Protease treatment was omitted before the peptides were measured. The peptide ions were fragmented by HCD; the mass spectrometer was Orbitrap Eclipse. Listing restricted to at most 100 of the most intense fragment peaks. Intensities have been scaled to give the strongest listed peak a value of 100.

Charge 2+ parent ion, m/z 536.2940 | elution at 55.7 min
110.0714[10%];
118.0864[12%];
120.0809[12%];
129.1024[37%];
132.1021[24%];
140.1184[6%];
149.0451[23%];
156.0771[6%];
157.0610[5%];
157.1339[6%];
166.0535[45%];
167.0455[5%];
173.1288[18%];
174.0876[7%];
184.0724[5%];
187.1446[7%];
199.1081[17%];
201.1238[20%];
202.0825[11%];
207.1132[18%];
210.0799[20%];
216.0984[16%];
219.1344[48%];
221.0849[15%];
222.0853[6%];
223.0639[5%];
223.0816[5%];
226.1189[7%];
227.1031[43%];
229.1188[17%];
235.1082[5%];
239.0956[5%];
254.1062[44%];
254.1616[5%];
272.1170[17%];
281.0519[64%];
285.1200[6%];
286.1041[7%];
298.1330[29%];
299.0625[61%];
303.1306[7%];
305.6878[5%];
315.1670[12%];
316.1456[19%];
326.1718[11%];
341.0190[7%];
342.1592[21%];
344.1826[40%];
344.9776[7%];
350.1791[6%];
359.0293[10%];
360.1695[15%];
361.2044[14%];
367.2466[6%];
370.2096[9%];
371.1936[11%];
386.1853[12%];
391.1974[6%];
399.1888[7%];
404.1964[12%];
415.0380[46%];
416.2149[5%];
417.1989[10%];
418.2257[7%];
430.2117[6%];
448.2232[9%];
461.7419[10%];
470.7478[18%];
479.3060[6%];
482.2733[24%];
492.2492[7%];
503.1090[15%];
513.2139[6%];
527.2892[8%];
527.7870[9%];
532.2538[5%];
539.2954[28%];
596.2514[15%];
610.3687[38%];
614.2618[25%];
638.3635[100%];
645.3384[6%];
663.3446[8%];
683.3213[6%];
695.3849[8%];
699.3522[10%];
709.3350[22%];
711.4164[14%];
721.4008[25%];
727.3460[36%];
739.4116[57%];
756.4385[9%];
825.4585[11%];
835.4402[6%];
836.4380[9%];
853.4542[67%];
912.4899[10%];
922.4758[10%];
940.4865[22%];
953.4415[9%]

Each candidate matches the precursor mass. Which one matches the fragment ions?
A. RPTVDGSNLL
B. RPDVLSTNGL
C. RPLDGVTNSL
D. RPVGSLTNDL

Pick C, RPLDGVTNSL. Matched b and y fragment ions: 4 for A, 4 for B, 12 for C and 8 for D.

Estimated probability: 0.99
Annotated peaks: {"b6": 638.36, "b8": 853.45, "b7": 739.41, "y2": 219.13, "a6": 610.37, "b5": 539.30, "b7-H2O": 721.40, "b4": 482.27, "y1": 132.10, "b9": 940.49, "y2-H2O": 201.12, "b9^2": 470.75, "a7": 711.42, "b7-H2O^2": 361.20, "y3-H2O": 315.17, "PLD internal": 326.17, "a8": 825.46, "y4-NH3": 417.20, "b9-H2O^2": 461.74, "a9": 912.49, "b9-H2O": 922.48, "b7^2": 370.21, "precursor-H2O^2 isotope": 527.79, "precursor-H2O^2": 527.29, "TNS internal": 303.13, "b8-H2O^2": 418.23, "TNS-H2O internal": 285.12, "b8-H2O": 835.44, "b3": 367.25, "b2": 254.16, "y4-H2O": 416.21}